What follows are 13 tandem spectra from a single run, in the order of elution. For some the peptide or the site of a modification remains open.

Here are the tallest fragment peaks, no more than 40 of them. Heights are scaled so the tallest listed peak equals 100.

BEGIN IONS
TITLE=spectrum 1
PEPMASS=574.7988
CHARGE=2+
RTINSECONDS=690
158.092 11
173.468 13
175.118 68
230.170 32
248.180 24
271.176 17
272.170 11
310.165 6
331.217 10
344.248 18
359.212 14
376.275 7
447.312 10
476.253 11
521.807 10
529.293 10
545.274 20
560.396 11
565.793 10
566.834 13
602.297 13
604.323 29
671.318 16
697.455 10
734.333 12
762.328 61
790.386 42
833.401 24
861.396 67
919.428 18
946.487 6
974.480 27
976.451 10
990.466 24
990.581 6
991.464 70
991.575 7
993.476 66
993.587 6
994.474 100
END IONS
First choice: [TMT6plex]-EGEGC[Carbamidomethyl]VLR
ID confidence: confident, 99%
Marked peaks: 175.118 -> y1 | 861.396 -> b6 | 762.328 -> b5 | 790.386 -> y7 | 230.170 -> cleaved tag | 604.323 -> y5 | 974.480 -> b7 | 833.401 -> a6 | 545.274 -> b3 | 271.176 -> y2-NH3 | 359.212 -> b1 | 602.297 -> b4 | 734.333 -> a5 | 158.092 -> y1-NH3 | 529.293 -> y4-H2O | 565.793 -> prec-H2O 2+ | 331.217 -> a1 | 946.487 -> a7

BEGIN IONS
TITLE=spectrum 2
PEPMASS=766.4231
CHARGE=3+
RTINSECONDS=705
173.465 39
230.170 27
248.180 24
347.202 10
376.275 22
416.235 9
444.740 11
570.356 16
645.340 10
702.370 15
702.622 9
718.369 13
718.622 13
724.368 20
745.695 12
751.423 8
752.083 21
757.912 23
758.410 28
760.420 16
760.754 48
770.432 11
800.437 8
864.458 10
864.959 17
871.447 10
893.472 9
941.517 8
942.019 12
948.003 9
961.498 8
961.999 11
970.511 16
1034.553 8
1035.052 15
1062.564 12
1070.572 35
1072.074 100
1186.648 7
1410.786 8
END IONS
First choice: [TMT6plex]-GEGATSRPLGTGTLAEGHK[TMT6plex]
ID confidence: fairly confident, 90%
Marked peaks: 760.754 -> prec-NH3 3+ | 230.170 -> cleaved tag | 376.275 -> y1 | 864.959 -> b16 2+ iso1 | 570.356 -> y3 | 760.420 -> prec-H2O 3+ | 942.019 -> y17 2+ iso1 | 961.999 -> b18 2+ iso1 | 770.432 -> y5 | 444.740 -> b7 2+ | 864.458 -> b16 2+ | 645.340 -> b5 | 871.447 -> b7-NH3 | 416.235 -> b2 | 941.517 -> y17 2+ | 961.498 -> b18 2+

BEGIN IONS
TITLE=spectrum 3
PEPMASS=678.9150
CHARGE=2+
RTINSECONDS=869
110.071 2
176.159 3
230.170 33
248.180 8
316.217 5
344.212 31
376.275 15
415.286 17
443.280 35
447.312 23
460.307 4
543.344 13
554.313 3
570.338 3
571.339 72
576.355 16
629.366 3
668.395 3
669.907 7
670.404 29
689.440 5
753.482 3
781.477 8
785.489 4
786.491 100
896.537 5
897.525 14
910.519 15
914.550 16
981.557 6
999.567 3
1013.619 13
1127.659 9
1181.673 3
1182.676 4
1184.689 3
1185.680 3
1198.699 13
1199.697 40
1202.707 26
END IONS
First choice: [TMT6plex]-NVQPIEAK[TMT6plex]
ID confidence: confident, 99%
Marked peaks: 786.491 -> y5 | 571.339 -> b3 | 443.280 -> b2 | 230.170 -> cleaved tag | 344.212 -> b1 | 670.404 -> prec-NH3 2+ | 447.312 -> y2 | 415.286 -> a2 | 914.550 -> y6 | 576.355 -> y3 | 376.275 -> y1 | 910.519 -> b6 | 897.525 -> y6-NH3 | 1013.619 -> y7 | 543.344 -> a3 | 781.477 -> b5 | 669.907 -> prec-H2O 2+ | 981.557 -> b7 | 896.537 -> y6-H2O | 689.440 -> y4 | 316.217 -> a1 | 753.482 -> a5 | 668.395 -> b4 | 554.313 -> b3-NH3

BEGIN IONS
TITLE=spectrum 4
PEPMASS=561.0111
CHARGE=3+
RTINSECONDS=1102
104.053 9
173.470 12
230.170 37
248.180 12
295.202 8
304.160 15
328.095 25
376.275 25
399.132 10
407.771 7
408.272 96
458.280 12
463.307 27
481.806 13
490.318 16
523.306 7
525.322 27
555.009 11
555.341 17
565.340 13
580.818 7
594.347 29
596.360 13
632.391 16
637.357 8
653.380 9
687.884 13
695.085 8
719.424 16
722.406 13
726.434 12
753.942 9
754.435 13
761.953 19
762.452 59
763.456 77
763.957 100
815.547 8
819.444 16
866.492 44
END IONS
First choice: [TMT6plex]-K[TMT6plex]LDFSAANK[TMT6plex]
ID confidence: confident, 99%
Marked peaks: 408.272 -> b3 2+ | 866.492 -> y6 | 230.170 -> cleaved tag | 525.322 -> b5 2+ | 376.275 -> y1 | 555.341 -> prec-NH3 3+ | 632.391 -> y4 | 490.318 -> y2 | 719.424 -> y5 | 481.806 -> b4 2+ | 596.360 -> b7 2+ | 555.009 -> prec-H2O 3+ | 653.380 -> b8 2+

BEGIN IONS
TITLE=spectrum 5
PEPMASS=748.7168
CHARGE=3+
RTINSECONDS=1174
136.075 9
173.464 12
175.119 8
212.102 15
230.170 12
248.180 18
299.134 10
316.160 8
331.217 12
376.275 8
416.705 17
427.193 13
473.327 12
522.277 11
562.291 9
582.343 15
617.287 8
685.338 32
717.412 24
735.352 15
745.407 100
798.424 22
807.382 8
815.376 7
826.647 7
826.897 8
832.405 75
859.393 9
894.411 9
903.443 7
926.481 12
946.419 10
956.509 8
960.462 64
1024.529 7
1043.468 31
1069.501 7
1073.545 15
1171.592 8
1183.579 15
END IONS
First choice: [TMT6plex]-TPPGYPNSQIGAPGGFGQNR
ID confidence: confident, 99%
Marked peaks: 745.407 -> b5 | 832.405 -> y8 | 960.462 -> y10 | 717.412 -> a5 | 416.705 -> y8 2+ | 582.343 -> b4 | 1073.545 -> y11 | 212.102 -> PN internal | 735.352 -> y7 | 427.193 -> PNSQ internal | 331.217 -> b1 | 230.170 -> cleaved tag | 299.134 -> PNS internal | 136.075 -> Imm-Y | 175.119 -> y1 | 1171.592 -> b9 | 956.509 -> b7 | 815.376 -> y8-NH3 | 903.443 -> y9

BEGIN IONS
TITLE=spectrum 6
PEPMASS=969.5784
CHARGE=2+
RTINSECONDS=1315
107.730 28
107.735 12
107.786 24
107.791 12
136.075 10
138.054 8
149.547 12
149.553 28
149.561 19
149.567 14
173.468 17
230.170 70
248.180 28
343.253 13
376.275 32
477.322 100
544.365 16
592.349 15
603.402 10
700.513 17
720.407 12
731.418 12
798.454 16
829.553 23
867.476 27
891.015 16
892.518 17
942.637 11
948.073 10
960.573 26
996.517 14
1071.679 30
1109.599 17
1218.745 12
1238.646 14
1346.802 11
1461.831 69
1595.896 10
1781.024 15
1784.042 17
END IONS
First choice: [TMT6plex]-IK[TMT6plex]ELEFQDTK[TMT6plex]
ID confidence: confident, 99%
Marked peaks: 477.322 -> y2 | 230.170 -> cleaved tag | 1461.831 -> b8 | 376.275 -> y1 | 1071.679 -> b5 | 867.476 -> y5 | 960.573 -> prec-H2O 2+ | 829.553 -> b3 | 1109.599 -> y7 | 700.513 -> b2 | 798.454 -> y9 2+ | 592.349 -> y3 | 1238.646 -> y8 | 996.517 -> y6 | 343.253 -> b1 | 1218.745 -> b6 | 731.418 -> b8 2+ | 720.407 -> y4 | 1346.802 -> b7 | 942.637 -> b4 | 1595.896 -> y9

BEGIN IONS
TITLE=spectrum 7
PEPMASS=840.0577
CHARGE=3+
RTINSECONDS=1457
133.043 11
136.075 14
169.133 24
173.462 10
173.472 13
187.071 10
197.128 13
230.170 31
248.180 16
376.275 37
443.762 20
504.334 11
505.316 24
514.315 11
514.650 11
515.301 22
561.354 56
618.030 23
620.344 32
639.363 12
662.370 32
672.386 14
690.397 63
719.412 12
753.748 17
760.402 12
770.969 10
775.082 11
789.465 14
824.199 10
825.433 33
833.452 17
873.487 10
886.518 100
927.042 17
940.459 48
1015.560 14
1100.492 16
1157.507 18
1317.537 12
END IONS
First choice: [TMT6plex]-LGDFYDC[Carbamidomethyl]GC[Carbamidomethyl]GEEPVEGQK[TMT6plex]
ID confidence: confident, 99%
Marked peaks: 886.518 -> y6 | 690.397 -> y4 | 561.354 -> y3 | 940.459 -> b6 | 376.275 -> y1 | 825.433 -> b5 | 662.370 -> b4 | 230.170 -> cleaved tag | 169.133 -> PV-CO internal | 515.301 -> b3 | 443.762 -> y6 2+ | 1157.507 -> b8 | 1100.492 -> b7 | 789.465 -> y5 | 136.075 -> Imm-Y | 1015.560 -> y7 | 672.386 -> y4-H2O | 197.128 -> PV internal | 1317.537 -> b9 | 133.043 -> Imm-C(cam) | 504.334 -> y2 | 187.071 -> GE internal

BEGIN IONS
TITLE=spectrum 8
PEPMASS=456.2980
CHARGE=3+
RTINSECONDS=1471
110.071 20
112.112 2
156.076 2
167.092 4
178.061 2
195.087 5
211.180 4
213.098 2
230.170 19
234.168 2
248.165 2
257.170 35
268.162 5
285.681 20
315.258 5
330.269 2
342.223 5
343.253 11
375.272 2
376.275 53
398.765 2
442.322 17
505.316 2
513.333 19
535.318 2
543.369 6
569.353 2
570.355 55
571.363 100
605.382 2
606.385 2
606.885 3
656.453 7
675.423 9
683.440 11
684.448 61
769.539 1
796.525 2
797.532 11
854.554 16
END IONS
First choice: [TMT6plex]-IVELLGHK[TMT6plex]
ID confidence: confident, 99%
Marked peaks: 571.363 -> b3 | 684.448 -> b4 | 570.355 -> y3 | 376.275 -> y1 | 257.170 -> y2 2+ | 110.071 -> Imm-H | 285.681 -> y3 2+ | 230.170 -> cleaved tag | 513.333 -> y2 | 442.322 -> b2 | 854.554 -> b6 | 683.440 -> y4 | 343.253 -> b1 | 797.532 -> b5 | 656.453 -> a4 | 543.369 -> a3 | 342.223 -> y4 2+ | 195.087 -> GH internal | 315.258 -> a1 | 167.092 -> GH-CO internal | 398.765 -> y5 2+ | 796.525 -> y5 | 769.539 -> a5

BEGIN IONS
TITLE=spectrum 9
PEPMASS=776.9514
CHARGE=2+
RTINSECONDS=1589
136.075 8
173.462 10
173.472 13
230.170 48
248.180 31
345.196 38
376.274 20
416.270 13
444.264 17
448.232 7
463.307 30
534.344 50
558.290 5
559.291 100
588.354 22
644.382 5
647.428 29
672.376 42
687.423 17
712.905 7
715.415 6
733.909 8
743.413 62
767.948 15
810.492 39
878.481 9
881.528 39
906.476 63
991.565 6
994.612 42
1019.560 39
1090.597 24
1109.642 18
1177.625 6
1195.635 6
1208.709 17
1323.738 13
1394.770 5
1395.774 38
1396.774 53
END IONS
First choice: [TMT6plex]-DVDLAYIASK[TMT6plex]
ID confidence: confident, 99%
Marked peaks: 559.291 -> b3 | 906.476 -> b6 | 743.413 -> b5 | 534.344 -> y3 | 230.170 -> cleaved tag | 672.376 -> b4 | 994.612 -> y7 | 810.492 -> y5 | 1019.560 -> b7 | 881.528 -> y6 | 345.196 -> b1 | 463.307 -> y2 | 647.428 -> y4 | 1090.597 -> b8 | 376.274 -> y1 | 1109.642 -> y8 | 1208.709 -> y9 | 444.264 -> b2 | 767.948 -> prec-H2O 2+ | 416.270 -> a2 | 878.481 -> a6 | 136.075 -> Imm-Y | 715.415 -> a5 | 1177.625 -> b9 | 991.565 -> a7 | 644.382 -> a4

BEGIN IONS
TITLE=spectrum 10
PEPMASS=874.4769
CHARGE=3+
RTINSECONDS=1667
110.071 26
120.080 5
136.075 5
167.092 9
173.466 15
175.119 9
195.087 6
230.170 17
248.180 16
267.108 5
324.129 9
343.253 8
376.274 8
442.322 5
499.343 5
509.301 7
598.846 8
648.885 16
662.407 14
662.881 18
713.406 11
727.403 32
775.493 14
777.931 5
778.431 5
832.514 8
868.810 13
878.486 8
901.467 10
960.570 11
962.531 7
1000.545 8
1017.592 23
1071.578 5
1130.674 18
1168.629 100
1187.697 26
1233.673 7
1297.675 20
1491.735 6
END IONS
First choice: [TMT6plex]-LVGYLGQGIGHEPAVNEEQLLR
ID confidence: confident, 99%
Marked peaks: 1168.629 -> y10 | 727.403 -> b12 2+ | 110.071 -> Imm-H | 1187.697 -> b10 | 1017.592 -> b8 | 1297.675 -> y11 | 662.881 -> b11 2+ | 1130.674 -> b9 | 230.170 -> cleaved tag | 662.407 -> b4 | 775.493 -> b5 | 868.810 -> prec-NH3 3+ | 960.570 -> b7 | 901.467 -> y7 | 175.119 -> y1 | 167.092 -> GH-CO internal | 324.129 -> GHE internal | 343.253 -> b1 | 1000.545 -> y8 | 832.514 -> b6 | 195.087 -> GH internal | 267.108 -> HE internal | 136.075 -> Imm-Y | 1071.578 -> y9 | 499.343 -> b3 | 442.322 -> b2

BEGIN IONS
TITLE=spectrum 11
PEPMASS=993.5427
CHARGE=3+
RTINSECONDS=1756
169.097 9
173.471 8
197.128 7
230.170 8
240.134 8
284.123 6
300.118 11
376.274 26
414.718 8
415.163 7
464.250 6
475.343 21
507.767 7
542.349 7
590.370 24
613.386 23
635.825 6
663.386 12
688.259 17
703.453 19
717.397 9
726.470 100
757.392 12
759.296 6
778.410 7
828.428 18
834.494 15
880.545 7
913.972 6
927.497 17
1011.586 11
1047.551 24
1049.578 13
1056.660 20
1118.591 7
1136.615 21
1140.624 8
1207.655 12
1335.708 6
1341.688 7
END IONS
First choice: [TMT6plex]-LTDASPEAANAAPDAANIPVLGLSNK[TMT6plex]
ID confidence: tentative, 60%
Marked peaks: 376.274 -> y1 | 1056.660 -> y8 | 717.397 -> b5 | 230.170 -> cleaved tag | 1341.688 -> b12

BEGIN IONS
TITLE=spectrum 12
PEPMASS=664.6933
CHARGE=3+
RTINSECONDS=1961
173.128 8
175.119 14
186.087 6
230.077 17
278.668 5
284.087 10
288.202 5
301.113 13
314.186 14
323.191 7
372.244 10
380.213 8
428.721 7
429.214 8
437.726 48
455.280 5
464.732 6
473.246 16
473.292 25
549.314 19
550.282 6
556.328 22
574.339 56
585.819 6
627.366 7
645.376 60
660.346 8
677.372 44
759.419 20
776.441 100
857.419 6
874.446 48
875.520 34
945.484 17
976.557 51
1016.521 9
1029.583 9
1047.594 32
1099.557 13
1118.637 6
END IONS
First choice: [TMT6plex]-AATTANDAATVVQNFLR
ID confidence: confident, 99%
Marked peaks: 776.441 -> y6 | 645.376 -> b5 | 574.339 -> b4 | 976.557 -> y8 | 874.446 -> b7 | 677.372 -> y5 | 1047.594 -> y9 | 473.292 -> b3 | 556.328 -> b4-H2O | 759.419 -> b6 | 549.314 -> y4 | 230.077 -> ND internal | 945.484 -> b8 | 175.119 -> y1 | 301.113 -> AND internal | 1099.557 -> b10-H2O | 372.244 -> b2 | 1016.521 -> b9 | 1029.583 -> y9-H2O | 380.213 -> y6-NH3 2+ | 660.346 -> y5-NH3 | 627.366 -> b5-H2O | 186.087 -> AN internal | 857.419 -> b7-NH3 | 1118.637 -> y10 | 288.202 -> y2 | 455.280 -> b3-H2O

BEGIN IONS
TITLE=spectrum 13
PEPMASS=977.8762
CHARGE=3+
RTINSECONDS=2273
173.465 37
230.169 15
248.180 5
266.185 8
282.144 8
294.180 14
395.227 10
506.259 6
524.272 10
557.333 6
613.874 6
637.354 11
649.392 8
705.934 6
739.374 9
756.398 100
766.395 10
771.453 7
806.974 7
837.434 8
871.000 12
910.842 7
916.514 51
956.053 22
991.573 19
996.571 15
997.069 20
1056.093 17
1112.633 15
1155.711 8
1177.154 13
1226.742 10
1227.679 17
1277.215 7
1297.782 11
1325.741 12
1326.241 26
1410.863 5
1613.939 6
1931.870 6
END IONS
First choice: [Acetyl]-AAPPVTELEAGLQAMLALK[TMT6plex]PPGVSGSR
ID confidence: confident, 99%
Marked peaks: 756.398 -> y8 | 916.514 -> y25 3+ | 1326.241 -> y24 2+ iso1 | 956.053 -> y17 2+ | 991.573 -> y18 2+ | 1056.093 -> y19 2+ | 1227.679 -> y22 2+ | 1112.633 -> y20 2+ | 230.169 -> cleaved tag | 294.180 -> PPV internal | 1177.154 -> y21 2+ | 871.000 -> y15 2+ | 1325.741 -> y24 2+ | 1297.782 -> y11 | 637.354 -> PPVTEL internal | 524.272 -> PPVTE internal | 395.227 -> PPVT internal | 1226.742 -> y10 | 739.374 -> y8-NH3 | 649.392 -> y11 2+ | 282.144 -> b3 | 771.453 -> y13 2+ | 806.974 -> y14 2+ | 1277.215 -> y23 2+ | 705.934 -> y12 2+ | 613.874 -> y10 2+ | 557.333 -> y9 2+ | 1410.863 -> y12

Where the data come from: The sample derives from Thermochaetoides thermophila. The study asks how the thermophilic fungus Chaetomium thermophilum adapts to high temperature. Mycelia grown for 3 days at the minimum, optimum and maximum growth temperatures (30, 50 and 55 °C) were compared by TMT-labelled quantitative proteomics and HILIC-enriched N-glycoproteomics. Sample details: strain: CGMCC 3.17990; material: mycelium; medium: CCM medium; time: 3 days growth; temperature: 30, 50 and 55 °C mixed in one TMT set; fraction: 2. Digestion enzyme: trypsin. Instrument: Q Exactive Plus (fragmentation by HCD).